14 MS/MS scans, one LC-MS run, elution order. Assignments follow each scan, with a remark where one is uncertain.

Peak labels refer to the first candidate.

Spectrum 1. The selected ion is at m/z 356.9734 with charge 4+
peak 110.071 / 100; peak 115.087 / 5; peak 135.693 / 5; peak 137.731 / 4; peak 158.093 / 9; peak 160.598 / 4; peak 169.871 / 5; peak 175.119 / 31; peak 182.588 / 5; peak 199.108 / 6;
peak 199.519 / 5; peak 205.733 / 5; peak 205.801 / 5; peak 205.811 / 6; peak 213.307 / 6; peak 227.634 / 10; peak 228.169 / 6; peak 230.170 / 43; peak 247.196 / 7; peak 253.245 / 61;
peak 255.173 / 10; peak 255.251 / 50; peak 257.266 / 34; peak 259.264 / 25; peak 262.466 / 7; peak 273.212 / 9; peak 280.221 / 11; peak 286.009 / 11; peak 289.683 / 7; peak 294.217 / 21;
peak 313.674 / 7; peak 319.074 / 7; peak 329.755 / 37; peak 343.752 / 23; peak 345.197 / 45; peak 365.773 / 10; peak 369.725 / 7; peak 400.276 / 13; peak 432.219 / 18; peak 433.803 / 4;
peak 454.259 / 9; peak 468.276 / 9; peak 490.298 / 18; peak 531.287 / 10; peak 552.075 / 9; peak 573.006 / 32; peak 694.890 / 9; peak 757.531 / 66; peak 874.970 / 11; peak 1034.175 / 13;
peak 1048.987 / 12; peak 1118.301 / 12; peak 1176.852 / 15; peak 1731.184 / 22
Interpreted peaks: 175.119 y1, 432.219 y3, 531.287 y4, 294.217 b1^2+, 343.752 b2^2+, 757.531 b3, 158.093 y1-NH3, 110.071 imm H, 230.170 whole tag
Suggested sequence: [TMT6plex]-K[TMT6plex]VAHVQER
Probability correct: 85%
Could also be: none
Molecular formula: C57[13C]8H111N17[15N]2O16
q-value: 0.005
Observed mass: 1423.864 Da
Order taken from the database: Q6-E7

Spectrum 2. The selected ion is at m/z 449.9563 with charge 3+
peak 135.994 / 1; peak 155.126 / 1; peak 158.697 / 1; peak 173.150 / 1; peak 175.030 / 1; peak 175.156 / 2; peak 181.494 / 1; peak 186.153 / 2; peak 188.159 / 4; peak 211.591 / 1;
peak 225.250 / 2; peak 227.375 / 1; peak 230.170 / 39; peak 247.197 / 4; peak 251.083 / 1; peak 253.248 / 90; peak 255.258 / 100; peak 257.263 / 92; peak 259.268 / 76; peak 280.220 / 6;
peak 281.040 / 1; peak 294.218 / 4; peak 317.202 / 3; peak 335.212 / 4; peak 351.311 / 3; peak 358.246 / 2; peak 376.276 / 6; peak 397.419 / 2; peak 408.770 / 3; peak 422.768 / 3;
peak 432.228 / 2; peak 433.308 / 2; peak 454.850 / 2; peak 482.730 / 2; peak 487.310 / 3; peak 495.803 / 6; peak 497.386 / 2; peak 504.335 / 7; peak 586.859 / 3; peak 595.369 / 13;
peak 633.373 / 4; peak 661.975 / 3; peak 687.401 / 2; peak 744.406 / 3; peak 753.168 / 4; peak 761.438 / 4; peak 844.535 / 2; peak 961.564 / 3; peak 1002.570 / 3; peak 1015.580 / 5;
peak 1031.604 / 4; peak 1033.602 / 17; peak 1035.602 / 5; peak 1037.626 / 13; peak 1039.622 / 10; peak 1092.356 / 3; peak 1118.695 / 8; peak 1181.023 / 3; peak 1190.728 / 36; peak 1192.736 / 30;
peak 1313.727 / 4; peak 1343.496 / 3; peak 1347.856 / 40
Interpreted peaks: nothing assigned
Suggested sequence: unassigned
Observed mass: 1346.847 Da

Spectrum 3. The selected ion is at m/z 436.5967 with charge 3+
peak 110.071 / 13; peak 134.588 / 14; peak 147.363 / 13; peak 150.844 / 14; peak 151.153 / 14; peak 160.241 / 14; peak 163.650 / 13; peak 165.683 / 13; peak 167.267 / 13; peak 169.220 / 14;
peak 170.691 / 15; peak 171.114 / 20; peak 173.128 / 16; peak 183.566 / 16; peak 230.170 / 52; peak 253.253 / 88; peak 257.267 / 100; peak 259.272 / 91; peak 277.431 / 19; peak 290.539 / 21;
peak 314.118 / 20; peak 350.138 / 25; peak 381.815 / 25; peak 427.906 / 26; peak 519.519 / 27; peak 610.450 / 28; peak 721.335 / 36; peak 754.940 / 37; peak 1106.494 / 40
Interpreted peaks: nothing assigned
Suggested sequence: unknown
Observed mass: 1306.768 Da

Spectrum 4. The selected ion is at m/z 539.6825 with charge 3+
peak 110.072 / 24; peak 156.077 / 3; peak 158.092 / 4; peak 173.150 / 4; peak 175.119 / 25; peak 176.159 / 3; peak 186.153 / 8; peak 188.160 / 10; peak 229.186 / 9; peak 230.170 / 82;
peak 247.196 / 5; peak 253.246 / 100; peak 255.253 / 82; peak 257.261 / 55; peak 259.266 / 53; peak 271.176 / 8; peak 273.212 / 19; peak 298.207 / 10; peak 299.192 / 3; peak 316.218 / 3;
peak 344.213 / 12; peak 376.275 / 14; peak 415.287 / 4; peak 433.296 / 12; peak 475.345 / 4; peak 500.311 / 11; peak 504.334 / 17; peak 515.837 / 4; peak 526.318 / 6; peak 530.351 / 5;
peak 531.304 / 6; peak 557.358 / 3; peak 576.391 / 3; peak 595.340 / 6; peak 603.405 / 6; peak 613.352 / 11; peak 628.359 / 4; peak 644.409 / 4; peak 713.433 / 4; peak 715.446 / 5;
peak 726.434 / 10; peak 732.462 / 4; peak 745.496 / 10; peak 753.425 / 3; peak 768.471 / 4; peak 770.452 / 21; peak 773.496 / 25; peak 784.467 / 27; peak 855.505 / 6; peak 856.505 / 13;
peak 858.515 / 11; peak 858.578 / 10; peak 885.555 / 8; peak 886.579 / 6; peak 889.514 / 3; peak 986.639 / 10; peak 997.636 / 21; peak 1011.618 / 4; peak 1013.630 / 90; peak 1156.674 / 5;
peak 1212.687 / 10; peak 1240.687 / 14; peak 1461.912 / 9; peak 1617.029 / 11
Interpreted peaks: 376.275 y1, 433.296 y2, 504.334 y3, 603.405 y4, 773.496 b3, 886.579 b4, 557.358 b6^2+, 415.287 y2-H2O, 745.496 a3, 1617.029 precursor, 230.170 whole tag
Suggested sequence: [TMT6plex]-K[TMT6plex]GELQVAGK[TMT6plex]
Probability correct: 90%
Could also be: none
Molecular formula: C64[13C]12H132N15[15N]3O19
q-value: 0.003
Observed mass: 1616.026 Da
Order taken from the database: K1-E3

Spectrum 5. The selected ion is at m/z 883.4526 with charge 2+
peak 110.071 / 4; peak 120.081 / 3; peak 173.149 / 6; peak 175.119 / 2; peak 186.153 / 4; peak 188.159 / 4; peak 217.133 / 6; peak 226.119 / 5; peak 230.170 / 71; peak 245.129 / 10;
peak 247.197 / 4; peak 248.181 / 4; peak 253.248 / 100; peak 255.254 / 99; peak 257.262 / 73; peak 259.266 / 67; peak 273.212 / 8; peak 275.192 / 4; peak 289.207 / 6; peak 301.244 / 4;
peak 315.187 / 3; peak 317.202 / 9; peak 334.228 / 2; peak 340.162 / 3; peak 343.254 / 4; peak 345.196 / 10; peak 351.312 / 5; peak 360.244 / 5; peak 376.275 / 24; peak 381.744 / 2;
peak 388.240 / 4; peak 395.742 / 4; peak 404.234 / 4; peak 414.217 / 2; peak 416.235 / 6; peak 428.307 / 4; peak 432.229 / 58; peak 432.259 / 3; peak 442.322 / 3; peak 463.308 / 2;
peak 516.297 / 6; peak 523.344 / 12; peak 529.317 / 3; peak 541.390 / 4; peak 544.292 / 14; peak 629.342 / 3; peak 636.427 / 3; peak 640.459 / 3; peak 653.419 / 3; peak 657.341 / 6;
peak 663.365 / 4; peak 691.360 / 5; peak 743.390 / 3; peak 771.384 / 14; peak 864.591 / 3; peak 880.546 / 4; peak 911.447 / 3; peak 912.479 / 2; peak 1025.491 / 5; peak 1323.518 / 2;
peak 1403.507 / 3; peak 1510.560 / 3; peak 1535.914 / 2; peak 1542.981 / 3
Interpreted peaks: 376.275 y1, 463.308 y2, 912.479 y6, 345.196 b1, 416.235 b2, 544.292 b3, 691.360 b4, 911.447 b6, 1025.491 b7, 317.202 a1, 388.240 a2, 516.297 a3, 663.365 a4, 120.081 imm F, 230.170 whole tag
Suggested sequence: [TMT6plex]-DAQFYGNMFSK[TMT6plex]
Probability correct: 90%
Could also be: none
Molecular formula: C75[13C]8H122N16[15N]2O22S
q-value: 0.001
Observed mass: 1764.891 Da
Order taken from the database: M8-F9

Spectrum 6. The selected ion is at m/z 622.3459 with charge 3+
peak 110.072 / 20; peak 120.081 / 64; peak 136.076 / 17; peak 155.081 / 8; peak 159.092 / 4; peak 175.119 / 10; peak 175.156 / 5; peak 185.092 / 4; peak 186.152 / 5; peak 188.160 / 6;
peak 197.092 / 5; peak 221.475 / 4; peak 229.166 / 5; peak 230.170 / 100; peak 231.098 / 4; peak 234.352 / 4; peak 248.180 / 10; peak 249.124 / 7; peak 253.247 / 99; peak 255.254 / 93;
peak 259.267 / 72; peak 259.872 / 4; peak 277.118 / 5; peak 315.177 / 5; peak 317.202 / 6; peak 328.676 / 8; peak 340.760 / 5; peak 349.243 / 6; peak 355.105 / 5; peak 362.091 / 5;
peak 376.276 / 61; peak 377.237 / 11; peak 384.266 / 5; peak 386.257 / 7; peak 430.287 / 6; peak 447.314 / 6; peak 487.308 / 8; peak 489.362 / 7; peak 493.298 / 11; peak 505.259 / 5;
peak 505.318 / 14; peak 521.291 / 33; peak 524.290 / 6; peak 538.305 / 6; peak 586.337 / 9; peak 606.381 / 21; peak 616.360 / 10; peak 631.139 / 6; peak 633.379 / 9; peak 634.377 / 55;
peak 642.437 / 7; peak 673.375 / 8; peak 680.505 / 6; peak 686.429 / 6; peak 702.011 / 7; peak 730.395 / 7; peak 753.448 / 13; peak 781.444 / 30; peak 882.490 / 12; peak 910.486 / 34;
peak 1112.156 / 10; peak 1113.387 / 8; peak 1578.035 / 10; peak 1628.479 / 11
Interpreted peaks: nothing assigned
Suggested sequence: no confident match
Observed mass: 1864.016 Da

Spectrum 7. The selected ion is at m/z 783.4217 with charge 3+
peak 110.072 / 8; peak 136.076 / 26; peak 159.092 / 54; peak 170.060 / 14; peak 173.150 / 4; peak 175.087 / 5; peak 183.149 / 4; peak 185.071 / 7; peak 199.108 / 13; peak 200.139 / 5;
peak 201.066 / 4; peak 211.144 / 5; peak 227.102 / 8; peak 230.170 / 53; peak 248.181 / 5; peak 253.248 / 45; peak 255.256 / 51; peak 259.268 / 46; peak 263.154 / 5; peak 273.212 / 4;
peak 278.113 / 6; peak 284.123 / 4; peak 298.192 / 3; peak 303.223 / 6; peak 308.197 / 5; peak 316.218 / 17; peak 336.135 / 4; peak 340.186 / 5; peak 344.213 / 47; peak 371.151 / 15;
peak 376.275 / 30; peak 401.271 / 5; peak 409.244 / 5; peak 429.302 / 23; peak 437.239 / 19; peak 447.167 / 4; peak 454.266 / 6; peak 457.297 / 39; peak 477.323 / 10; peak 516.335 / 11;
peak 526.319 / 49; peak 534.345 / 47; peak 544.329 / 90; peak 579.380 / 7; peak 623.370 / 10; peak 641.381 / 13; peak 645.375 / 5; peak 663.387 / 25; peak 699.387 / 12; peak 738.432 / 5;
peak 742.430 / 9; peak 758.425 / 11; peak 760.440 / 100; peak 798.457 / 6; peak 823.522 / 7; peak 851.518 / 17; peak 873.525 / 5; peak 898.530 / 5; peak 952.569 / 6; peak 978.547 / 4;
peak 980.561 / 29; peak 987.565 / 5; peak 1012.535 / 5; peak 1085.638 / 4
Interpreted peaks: nothing assigned
Suggested sequence: no reliable match
Observed mass: 2347.243 Da

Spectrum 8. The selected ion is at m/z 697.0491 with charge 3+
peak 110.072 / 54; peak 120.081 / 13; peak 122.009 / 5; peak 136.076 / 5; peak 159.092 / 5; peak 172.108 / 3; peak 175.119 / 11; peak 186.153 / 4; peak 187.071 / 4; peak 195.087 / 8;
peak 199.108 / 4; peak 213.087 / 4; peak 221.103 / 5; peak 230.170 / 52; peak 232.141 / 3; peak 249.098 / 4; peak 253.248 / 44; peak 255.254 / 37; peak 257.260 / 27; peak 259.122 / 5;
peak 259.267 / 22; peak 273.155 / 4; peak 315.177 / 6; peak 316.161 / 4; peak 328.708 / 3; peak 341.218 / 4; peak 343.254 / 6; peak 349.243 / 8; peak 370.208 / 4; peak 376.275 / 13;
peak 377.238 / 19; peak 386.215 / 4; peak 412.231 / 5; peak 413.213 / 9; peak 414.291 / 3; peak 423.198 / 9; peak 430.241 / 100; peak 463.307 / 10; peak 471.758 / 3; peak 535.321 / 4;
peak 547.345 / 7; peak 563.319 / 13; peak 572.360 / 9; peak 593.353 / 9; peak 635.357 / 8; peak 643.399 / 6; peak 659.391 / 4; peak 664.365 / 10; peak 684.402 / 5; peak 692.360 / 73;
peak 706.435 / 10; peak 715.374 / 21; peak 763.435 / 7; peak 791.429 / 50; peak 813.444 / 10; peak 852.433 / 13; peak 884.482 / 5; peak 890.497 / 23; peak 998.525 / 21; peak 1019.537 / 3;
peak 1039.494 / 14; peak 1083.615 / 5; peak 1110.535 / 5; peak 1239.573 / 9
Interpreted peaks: nothing assigned
Suggested sequence: unidentified
Observed mass: 2088.125 Da

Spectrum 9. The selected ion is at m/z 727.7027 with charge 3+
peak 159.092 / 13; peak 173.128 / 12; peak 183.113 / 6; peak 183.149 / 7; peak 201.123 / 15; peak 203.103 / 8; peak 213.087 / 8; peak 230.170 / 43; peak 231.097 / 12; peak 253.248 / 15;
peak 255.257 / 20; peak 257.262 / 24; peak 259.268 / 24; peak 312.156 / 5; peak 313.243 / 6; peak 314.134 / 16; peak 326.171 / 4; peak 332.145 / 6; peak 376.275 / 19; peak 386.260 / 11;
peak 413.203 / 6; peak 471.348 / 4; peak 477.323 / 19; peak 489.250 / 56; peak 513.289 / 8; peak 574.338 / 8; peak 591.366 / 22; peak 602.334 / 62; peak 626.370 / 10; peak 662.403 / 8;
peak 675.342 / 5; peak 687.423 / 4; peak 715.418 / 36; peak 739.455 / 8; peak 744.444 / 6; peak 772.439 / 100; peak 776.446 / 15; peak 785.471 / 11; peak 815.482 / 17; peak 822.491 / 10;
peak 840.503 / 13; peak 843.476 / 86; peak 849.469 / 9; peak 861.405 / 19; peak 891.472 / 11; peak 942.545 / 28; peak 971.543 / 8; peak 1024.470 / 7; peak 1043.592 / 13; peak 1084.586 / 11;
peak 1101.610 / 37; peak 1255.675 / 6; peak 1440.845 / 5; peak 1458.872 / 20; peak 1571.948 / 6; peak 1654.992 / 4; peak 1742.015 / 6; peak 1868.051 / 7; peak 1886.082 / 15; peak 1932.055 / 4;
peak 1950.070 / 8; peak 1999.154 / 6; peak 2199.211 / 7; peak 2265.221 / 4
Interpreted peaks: 675.342 y6, 861.405 y8, 513.289 b3, 626.370 b4, 739.455 b5, 840.503 b6, 822.491 b6-H2O, 159.092 imm W, 230.170 whole tag
Suggested sequence: [TMT6plex]-GPELLTM[Oxidation]WFGESEANVR
Probability correct: 70%
Could also be: none
Observed mass: 2180.086 Da
Another precursor seems to contribute: [TMT6plex]-GSDILGAVTETVSDIGSSM[Oxidation]IK[TMT6plex]PIDNANTK[TMT6plex]/5 at m/z 728.20, with 376.275 y1, 477.323 y2, 489.250 b3, 591.366 y3, 602.334 b4, 662.403 y4, 715.418 b5, 772.439 b6, 776.446 y5, 843.476 b7, 891.472 y6, 942.545 b8, 1043.592 b9, 1101.610 y8, 1458.872 y9, 1571.948 y10, 1950.070 y14, 2265.221 y17

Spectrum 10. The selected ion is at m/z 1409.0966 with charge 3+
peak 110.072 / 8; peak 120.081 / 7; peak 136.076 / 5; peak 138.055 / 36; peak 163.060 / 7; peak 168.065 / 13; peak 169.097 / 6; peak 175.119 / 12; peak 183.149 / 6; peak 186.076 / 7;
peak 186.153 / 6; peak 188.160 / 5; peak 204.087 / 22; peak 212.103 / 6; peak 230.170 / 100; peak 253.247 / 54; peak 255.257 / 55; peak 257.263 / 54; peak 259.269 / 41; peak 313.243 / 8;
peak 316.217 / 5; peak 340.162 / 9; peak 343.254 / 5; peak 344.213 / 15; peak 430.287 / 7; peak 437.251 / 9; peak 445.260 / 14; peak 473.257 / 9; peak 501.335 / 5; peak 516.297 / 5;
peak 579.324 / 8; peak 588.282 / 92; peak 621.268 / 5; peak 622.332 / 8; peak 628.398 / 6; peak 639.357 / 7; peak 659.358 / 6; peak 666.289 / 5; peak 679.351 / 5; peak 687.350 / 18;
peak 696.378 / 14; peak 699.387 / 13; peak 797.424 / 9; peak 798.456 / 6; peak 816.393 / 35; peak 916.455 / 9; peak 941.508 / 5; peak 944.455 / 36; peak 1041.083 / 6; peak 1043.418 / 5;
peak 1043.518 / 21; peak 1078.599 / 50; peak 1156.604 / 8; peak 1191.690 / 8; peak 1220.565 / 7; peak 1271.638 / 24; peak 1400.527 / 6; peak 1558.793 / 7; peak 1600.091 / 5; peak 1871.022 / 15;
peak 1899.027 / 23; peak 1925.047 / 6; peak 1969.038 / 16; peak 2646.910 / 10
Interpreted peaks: 175.119 y1, 588.282 y5, 816.393 y7, 1043.518 y9, 622.332 y11^2+, 679.351 y12^2+, 343.254 b1, 1969.038 b29^2+, 120.081 imm F, 230.170 whole tag
Suggested sequence: [TMT6plex]-LNLSFNK[TMT6plex]LEGEVPM[Oxidation]K[TMT6plex]GIFM[Oxidation]NLSQVDLQGNNR
Probability correct: 60%
Could also be: none
Observed mass: 4224.268 Da

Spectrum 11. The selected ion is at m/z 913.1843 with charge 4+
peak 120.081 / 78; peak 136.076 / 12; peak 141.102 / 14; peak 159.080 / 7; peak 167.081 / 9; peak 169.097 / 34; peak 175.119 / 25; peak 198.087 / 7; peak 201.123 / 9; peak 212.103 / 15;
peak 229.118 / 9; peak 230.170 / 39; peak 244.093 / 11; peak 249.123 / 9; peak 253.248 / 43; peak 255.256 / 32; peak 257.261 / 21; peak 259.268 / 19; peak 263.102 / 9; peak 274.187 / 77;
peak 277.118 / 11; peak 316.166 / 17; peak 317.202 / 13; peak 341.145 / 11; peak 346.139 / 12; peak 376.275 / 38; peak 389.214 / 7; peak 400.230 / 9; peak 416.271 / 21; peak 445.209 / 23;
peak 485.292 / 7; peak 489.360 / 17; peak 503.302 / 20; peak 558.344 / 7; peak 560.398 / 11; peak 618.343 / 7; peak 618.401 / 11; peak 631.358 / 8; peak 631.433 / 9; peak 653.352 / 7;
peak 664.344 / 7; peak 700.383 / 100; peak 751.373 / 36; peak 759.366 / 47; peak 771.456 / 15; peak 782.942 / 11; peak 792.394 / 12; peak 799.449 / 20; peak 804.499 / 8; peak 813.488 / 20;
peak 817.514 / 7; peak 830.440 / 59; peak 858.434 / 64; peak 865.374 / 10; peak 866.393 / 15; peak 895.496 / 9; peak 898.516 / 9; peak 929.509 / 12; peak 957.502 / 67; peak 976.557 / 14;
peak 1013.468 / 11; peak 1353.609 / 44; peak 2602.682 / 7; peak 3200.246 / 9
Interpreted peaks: nothing assigned
Suggested sequence: unidentified
Observed mass: 3648.708 Da

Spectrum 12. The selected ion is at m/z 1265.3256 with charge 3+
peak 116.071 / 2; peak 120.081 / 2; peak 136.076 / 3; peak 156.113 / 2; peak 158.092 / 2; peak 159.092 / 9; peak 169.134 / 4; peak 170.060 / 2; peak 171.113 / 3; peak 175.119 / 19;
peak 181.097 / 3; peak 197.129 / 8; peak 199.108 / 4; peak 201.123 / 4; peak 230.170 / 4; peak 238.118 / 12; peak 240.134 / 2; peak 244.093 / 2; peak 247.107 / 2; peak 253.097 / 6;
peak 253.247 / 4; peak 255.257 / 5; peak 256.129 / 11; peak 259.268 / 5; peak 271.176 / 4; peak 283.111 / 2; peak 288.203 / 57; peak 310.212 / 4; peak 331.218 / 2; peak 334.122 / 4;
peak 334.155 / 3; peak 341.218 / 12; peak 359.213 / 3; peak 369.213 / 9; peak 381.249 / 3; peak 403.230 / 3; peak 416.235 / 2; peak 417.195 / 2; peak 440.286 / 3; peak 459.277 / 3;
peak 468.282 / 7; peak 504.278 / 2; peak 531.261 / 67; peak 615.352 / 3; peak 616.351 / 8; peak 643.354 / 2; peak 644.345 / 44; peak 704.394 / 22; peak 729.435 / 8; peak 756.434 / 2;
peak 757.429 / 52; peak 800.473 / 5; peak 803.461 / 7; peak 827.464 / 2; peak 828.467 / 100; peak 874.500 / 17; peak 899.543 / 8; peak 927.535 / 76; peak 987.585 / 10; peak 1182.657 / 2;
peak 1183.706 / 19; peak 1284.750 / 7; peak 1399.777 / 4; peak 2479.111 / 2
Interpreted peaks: 175.119 y1, 288.203 y2, 403.230 y3, 504.278 y4, 704.394 y6, 803.461 y7, 874.500 y8, 987.585 y9, 1183.706 y11, 1284.750 y12, 1399.777 y13, 359.213 b1, 416.235 b2, 531.261 b3, 644.345 b4, 757.429 b5, 828.467 b6, 927.535 b7, 1182.657 b10, 158.092 y1-NH3, 271.176 y2-NH3, 331.218 a1, 616.351 a4, 729.435 a5, 800.473 a6, 899.543 a7, 169.134 int(VP-CO), 171.113 int(AV), 181.097 int(PT-H2O), 197.129 int(VP), 199.108 int(PT), 201.123 int(SL), 238.118 int(PTG-H2O), 244.093 int(DQ), 256.129 int(PTG), 310.212 int(PVI), 334.122 int(WM[Oxidation]), 334.155 int(FW), 369.213 int(AVPT), 381.249 int(IAVP), 417.195 int(SLTD), 468.282 int(PTGIV), 615.352 int(PTGIVF), 120.081 imm F, 136.076 imm Y, 159.092 imm W, 230.170 whole tag
Suggested sequence: [TMT6plex]-EGDIIAVPTGIVFWM[Oxidation]YNDQDTPVIAVSLTDIR
Probability correct: 99%
Could also be: none
Molecular formula: C169[13C]4H270N39[15N]O53S
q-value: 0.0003
Observed mass: 3792.955 Da
Order taken from the database: P8-G10, I11-Q19, P22-V23, S27-L28

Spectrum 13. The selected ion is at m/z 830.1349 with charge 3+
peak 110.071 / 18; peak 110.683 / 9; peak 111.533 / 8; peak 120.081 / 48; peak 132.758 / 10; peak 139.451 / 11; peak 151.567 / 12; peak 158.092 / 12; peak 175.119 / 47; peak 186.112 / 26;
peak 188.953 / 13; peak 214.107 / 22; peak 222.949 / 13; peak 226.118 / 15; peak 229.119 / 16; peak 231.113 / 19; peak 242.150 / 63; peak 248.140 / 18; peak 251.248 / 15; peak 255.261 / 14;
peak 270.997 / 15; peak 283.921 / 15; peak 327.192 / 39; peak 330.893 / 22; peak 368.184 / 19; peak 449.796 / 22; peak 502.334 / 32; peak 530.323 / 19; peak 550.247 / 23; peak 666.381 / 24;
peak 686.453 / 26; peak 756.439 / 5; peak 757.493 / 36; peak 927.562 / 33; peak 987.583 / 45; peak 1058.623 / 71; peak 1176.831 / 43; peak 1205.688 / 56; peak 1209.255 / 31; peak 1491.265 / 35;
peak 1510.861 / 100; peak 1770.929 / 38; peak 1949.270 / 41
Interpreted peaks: nothing assigned
Suggested sequence: no peptide assigned
Observed mass: 2487.383 Da

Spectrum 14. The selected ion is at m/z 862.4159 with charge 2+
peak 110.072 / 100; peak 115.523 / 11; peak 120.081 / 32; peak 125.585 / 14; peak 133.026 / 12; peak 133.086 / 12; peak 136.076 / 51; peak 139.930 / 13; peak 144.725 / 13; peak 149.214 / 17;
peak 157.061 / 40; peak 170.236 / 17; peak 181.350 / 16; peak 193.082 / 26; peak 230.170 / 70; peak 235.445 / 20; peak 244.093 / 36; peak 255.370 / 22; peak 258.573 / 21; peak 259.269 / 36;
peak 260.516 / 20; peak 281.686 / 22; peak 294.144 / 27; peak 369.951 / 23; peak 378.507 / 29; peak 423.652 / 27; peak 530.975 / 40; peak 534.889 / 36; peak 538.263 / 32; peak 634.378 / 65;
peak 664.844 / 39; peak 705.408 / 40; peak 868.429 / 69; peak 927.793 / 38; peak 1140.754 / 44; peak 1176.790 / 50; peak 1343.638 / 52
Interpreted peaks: nothing assigned
Suggested sequence: no reliable match
Observed mass: 1722.817 Da

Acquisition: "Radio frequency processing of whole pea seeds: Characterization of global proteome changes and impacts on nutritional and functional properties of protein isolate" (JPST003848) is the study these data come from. The sample under study is from Lathyrus oleraceus subsp. oleraceus. Protein isolate from pea seeds, TMT labelling, fractionation into 8 fractions per plex, LC-MS/MS on Q Exactive. Sample details: material: seed protein isolate. Peptides were generated by digestion with trypsin. Recorded on Q Exactive.